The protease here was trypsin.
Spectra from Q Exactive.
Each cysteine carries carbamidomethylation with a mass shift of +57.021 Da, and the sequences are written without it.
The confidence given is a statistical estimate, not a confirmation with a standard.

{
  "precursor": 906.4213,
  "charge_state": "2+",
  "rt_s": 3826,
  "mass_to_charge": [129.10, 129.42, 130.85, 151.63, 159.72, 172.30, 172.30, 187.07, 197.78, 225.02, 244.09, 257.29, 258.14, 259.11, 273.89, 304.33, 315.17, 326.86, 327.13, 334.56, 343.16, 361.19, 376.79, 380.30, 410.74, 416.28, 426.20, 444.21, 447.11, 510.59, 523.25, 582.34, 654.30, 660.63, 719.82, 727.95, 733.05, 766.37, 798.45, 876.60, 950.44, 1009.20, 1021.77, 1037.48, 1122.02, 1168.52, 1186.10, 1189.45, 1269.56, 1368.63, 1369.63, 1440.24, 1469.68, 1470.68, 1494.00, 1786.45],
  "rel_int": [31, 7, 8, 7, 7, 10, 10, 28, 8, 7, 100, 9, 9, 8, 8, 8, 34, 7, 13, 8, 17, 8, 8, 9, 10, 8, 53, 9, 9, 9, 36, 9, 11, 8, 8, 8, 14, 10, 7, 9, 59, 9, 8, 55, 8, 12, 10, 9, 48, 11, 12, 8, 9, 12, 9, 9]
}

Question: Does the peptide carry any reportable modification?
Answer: No, there is none to report.

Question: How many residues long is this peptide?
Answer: Peptide length = 18 residues.

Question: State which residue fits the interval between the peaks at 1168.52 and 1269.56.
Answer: The step is 101.04; threonine (T) has residue mass 101.05 and matches it.

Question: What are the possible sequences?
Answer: DAGVTVTMSPAQMGSTMK
Match probability: 99%

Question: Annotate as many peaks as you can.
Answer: y1-H2O = 129.10, b2 = 187.07, b3 = 244.09, int. GVT = 258.14, a4 = 315.17, b4 = 343.16, y3-H2O = 361.19, b5-H2O = 426.20, b5 = 444.21, y5 = 523.25, y6 = 654.30, y9 = 950.44, y10 = 1037.48, y11 = 1168.52, y12 = 1269.56, y13 = 1368.63, y13 isotope = 1369.63, y14 = 1469.68, y14 isotope = 1470.68